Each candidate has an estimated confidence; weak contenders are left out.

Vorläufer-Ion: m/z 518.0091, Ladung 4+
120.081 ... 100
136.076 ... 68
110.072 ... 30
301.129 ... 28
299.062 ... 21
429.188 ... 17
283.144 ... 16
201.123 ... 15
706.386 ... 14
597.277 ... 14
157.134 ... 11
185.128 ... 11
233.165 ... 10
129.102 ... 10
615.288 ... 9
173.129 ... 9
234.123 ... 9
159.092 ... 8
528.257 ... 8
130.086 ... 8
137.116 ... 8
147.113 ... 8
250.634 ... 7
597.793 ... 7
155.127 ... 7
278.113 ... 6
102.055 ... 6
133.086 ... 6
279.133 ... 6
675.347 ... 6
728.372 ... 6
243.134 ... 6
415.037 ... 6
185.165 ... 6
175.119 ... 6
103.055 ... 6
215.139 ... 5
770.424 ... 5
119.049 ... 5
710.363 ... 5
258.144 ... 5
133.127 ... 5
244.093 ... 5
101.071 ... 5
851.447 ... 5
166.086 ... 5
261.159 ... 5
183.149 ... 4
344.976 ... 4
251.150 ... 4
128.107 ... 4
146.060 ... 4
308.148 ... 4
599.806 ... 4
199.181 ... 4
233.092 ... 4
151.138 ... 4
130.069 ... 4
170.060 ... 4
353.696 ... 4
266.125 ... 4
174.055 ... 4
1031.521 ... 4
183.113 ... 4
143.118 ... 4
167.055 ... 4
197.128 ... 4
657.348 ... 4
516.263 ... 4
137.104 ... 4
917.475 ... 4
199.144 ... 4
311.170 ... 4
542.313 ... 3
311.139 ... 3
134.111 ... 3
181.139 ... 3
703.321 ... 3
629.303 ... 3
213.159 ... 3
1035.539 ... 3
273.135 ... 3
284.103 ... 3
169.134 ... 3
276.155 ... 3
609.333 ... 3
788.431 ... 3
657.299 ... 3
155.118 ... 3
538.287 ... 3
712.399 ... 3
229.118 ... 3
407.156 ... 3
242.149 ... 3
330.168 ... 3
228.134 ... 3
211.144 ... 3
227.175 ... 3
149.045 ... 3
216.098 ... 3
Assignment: YHQVSLFYNELHYVEK
Confidence: 99%
PTMs: none
Molecular formula: C98H137N23O27
Calculated mass: 2068.0054 Da
Intensity explained: 63%
Cleavages seen: 13 of 15
Protein's organism: Homo sapiens
Stretches of unproven order: Y1-H2, Y13-V14
Fragment annotation:
101.071 Q immonium
102.055 E immonium
110.072 H immonium
120.081 F immonium
129.102 y1-H2O
130.069 y2-NH3++
130.086 y1-NH3
136.076 Y immonium
147.113 y1
173.129 internal-SL-CO
183.113 internal-SL-H2O
201.123 internal-SL
215.139 internal-EL-CO
216.098 internal-NE-CO
228.134 internal-QV
229.118 internal-VE
233.165 internal-LF-CO
243.134 internal-EL
244.093 internal-NE
251.150 internal-LH
258.144 y2-H2O
261.159 internal-LF
266.125 internal-HQ
273.135 a2
276.155 y2
278.113 internal-YN
283.144 internal-FY-CO
301.129 b2
308.148 b5++
311.139 internal-FY
407.156 internal-YNE
429.188 b3
516.263 y8++
528.257 b4
538.287 y4
597.277 b5-H2O
597.793 y9++
615.288 b5
675.347 y5
710.363 b6-H2O
728.372 b6
770.424 y6-H2O
788.431 y6
917.475 y7
1031.521 y8

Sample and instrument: The sample is from Homo sapiens. The sample: strain: SH-SY5Y; material: cells; genotype: tetracycline-inducible TrkA expression, induced; treatment: NGF, unstimulated control (SILAC mix); method: Q Exactive, triple SILAC labelling; extract: whole proteome, fractionated; silac time points: 0, 24, 48 h; fraction: F2. The proteins had been digested by trypsin. Fragmentation was carried out by HCD.